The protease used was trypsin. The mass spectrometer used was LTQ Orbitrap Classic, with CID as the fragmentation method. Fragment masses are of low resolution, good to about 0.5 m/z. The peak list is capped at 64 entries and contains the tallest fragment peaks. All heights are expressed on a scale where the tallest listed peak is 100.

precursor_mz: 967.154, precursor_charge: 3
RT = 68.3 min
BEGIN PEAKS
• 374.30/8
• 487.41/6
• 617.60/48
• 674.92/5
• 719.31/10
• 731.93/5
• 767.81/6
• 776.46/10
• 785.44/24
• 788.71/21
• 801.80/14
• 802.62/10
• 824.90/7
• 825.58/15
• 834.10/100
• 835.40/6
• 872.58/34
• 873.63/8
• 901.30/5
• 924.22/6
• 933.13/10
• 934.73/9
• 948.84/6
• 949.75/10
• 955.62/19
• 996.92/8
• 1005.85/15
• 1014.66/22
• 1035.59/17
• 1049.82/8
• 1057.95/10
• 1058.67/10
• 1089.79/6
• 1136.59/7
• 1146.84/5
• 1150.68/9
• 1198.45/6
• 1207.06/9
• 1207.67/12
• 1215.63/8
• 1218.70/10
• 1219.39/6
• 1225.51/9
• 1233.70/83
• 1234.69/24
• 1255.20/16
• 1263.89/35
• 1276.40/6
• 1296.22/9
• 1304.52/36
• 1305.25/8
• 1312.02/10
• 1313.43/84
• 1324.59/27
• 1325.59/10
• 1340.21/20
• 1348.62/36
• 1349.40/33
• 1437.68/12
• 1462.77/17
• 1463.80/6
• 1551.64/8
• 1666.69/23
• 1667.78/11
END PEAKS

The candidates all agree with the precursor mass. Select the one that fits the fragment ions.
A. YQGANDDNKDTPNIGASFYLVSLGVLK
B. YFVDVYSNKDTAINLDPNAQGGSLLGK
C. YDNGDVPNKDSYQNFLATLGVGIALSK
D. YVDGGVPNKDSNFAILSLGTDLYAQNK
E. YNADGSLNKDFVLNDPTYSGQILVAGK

The answer is E, YNADGSLNKDFVLNDPTYSGQILVAGK. Count of matched b and y ions: 4 for A, 4 for B, 2 for C, 2 for D and 34 for E.

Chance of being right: 0.99
Peak identities: 374.30 [y4+]; 487.41 [y5+]; 785.44 [y8+]; 872.58 [y9+]; 1035.59 [y10+]; 1136.59 [y11+]; 1233.70 [y12+]; 617.60 [y12++]; 674.92 [y13++]; 1462.77 [y14+]; 731.93 [y14++]; 788.71 [y15++]; 1146.84 [y21++]; 1218.70 [y23++]; 1276.40 [y24++]; 1312.02 [y25++]; 835.40 [b8+]; 1225.51 [b11+]; 1324.59 [b12+]; 1437.68 [b13+]; 719.31 [b13++]; 1551.64 [b14+]; 776.46 [b14++]; 1666.69 [b15+]; 834.10 [b15++]; 933.13 [b17++]; 1014.66 [b18++]; 1057.95 [b19++]; 1150.68 [b21++]; 1207.06 [b22++]; 1263.89 [b23++]; 1313.43 [b24++]; 1215.63 [y12-H2O+]; 824.90 [b15-H2O++]; 1304.52 [b24-H2O++ or b24-NH3++]; 1348.62 [b25++ or y13+]; 873.63 [y9+ M+1]; 1234.69 [y12+ M+1]; 1325.59 [b12+ M+1]; 1463.80 [y14+ M+1]; 1667.78 [b15+ M+1]